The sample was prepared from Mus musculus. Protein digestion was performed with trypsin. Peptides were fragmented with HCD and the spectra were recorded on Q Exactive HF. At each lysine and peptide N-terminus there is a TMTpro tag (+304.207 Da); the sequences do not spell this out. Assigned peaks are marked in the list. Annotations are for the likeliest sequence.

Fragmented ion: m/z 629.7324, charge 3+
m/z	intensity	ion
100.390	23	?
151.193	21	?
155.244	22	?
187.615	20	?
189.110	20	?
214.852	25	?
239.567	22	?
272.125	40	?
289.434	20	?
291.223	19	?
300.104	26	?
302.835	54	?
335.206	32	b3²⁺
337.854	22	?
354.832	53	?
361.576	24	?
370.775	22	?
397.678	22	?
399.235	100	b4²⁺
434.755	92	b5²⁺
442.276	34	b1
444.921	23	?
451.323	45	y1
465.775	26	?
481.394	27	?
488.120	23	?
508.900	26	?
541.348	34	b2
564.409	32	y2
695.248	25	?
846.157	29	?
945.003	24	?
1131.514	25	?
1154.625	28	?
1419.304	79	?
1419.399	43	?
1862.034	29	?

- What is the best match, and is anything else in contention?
  HVQQALTQLLK - 99%

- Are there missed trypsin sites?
  No site was missed.

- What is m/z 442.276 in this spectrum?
  The m/z 442.276 peak is b1, meaning the first residue (H), charge 1+.

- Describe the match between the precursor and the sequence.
  Calculation gives m/z 629.7272, hence an error of +8.2 ppm.